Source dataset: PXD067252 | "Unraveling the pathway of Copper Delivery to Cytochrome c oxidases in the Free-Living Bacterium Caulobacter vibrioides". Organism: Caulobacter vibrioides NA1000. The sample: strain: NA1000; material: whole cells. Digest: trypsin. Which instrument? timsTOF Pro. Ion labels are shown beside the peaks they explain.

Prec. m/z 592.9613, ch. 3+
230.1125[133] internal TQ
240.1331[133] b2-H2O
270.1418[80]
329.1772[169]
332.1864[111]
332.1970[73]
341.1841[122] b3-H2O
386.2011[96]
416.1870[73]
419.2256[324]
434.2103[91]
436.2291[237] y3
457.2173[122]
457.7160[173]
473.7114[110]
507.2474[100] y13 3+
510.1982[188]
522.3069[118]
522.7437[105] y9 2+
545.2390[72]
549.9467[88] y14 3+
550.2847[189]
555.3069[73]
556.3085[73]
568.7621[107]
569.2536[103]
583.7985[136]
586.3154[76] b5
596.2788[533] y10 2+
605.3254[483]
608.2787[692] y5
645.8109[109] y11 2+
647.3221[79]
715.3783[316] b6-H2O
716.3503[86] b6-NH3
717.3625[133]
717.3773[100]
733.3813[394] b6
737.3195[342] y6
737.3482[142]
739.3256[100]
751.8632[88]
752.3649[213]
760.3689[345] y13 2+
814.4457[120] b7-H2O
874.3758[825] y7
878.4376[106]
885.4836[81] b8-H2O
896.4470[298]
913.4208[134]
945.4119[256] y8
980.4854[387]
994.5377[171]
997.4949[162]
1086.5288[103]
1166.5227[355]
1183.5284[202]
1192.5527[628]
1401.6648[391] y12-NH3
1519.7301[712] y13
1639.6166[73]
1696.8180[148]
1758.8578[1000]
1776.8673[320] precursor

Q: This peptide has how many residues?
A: 15 residues.

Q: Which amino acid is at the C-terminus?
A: Arginine (R).

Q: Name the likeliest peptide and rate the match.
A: EKTQVFVAHEGDNFR
P(correct): 0.99